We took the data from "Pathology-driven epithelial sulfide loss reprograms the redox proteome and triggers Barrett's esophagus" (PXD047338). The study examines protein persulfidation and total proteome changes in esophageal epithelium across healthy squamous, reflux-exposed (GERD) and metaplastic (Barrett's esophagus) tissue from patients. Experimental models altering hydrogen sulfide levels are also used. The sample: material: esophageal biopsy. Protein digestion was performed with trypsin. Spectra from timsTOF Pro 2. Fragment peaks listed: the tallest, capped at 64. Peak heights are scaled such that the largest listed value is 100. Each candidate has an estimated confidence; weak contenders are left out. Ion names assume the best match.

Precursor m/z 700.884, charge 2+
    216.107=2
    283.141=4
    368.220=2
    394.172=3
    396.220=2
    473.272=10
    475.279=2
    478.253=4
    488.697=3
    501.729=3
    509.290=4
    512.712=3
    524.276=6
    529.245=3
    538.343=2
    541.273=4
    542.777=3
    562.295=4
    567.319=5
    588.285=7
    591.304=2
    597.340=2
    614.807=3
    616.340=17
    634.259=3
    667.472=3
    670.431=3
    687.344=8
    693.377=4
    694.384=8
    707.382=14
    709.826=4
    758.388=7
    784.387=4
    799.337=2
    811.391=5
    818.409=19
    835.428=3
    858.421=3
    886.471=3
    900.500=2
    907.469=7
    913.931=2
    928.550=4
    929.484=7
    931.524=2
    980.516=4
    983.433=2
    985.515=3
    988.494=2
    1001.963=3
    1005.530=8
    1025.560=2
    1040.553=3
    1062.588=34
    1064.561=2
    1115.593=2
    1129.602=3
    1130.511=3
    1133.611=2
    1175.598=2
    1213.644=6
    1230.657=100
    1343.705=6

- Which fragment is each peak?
  - 473.272: y4
- 707.382: y6 +PH
- 835.428: y7 +Q
- 1005.530: y9 +GI
- 1062.588: y10 +G
- 1133.611: y11 +A
- 1230.657: y12 +P
- 396.220: b5
- 694.384: b8 +GIQ
- 1025.560: b11 +PHP
- 818.409: y7-NH3
- 1115.593: y11-H2O
- 1213.644: y12-NH3
- 283.141: internal PAGG

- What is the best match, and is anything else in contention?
  GLPAGGIQPHPQTK
Match probability: 99%
Competing matches: -

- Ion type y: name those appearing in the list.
  y4, y6, y7, y9, y10, y11 and y12.

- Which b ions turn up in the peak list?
  b5, b8 and b11.

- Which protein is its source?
  CD2-associated protein (CD2AP, Q9Y5K6), residues 89 to 102.

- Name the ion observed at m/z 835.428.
  For m/z 835.428, the assignment is y7: the last 7 residues (QPHPQTK), charge 1+.